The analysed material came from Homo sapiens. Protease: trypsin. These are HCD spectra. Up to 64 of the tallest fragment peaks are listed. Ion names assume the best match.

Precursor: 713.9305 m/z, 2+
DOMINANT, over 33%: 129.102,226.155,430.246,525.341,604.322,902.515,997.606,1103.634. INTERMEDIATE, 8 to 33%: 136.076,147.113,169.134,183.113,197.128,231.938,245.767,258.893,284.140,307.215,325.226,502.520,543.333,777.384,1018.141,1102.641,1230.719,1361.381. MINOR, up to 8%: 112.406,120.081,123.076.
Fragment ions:
147.113: y1 +K
430.246: y3 +PW
543.333: y4 +L
902.515: y7 +PYV
1102.641: y9 +SL
1230.719: y10 +K
197.128: b2 +VP
325.226: b3 +K
525.341: b5 +SL
997.606: b9
129.102: y1-H2O
307.215: b3-H2O
169.134: a2
226.155: int. PK
284.140: int. PW
136.076: imm Y
Sequence: VPKSLPYVLPWK, 0.99
PTMs: none | Chemical formula: C72H111N15O15 | Intensity explained: 71% | Bond coverage: 6 of 11 | Neutral mass: 1425.846 Da